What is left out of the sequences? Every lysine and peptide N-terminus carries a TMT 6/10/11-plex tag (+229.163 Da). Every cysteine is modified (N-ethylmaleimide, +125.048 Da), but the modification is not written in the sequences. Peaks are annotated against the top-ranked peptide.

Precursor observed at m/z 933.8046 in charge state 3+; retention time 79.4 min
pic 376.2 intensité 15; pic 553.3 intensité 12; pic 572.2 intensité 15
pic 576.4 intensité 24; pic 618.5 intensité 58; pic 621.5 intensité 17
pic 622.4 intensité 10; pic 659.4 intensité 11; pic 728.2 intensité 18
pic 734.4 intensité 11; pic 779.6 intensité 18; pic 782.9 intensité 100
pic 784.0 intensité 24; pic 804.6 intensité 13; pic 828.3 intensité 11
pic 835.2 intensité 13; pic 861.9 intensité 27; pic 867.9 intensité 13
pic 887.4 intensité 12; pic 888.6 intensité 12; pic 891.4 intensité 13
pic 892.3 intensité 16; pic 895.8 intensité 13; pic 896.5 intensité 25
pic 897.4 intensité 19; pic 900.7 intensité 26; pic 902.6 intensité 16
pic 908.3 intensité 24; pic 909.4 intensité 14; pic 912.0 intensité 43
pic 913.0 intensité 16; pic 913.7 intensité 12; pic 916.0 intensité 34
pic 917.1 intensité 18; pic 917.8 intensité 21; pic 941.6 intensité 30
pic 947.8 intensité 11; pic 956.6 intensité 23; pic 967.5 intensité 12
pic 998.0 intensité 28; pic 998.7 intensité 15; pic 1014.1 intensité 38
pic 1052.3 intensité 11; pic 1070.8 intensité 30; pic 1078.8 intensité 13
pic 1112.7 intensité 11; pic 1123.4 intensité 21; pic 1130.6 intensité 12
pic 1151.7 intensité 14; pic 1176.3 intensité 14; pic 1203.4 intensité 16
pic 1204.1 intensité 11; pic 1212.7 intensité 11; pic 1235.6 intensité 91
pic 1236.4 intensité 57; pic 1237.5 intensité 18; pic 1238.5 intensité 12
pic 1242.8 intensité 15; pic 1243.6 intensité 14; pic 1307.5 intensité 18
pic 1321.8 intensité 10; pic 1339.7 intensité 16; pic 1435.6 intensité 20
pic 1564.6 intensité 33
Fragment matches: y1 (376.2), y3 (576.4), y9(2+) (618.5), b12(2+) or y12(2+) (782.9), y6 (967.5), b16(2+) (998.7), b18(2+) (1112.7), b8 (1123.4), b20(2+) (1212.7), y9 (1235.6), b10 (1307.5), b11 (1435.6), b12 (1564.6)
Proposed peptides:
#1 N(+0.98)GSCGVSYIAQEPGNYEVSIK (prob. 0.80)
#2 anything else (prob. 0.20)
Neutral mass: 2798.392 Da

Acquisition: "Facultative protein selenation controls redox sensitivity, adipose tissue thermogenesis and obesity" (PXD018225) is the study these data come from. Origin (species): Mus musculus. The proteins underwent trypsin digestion. Mass spectrometer LTQ Orbitrap Velos, fragmentation CID. Fragment tolerance: 0.5 m/z.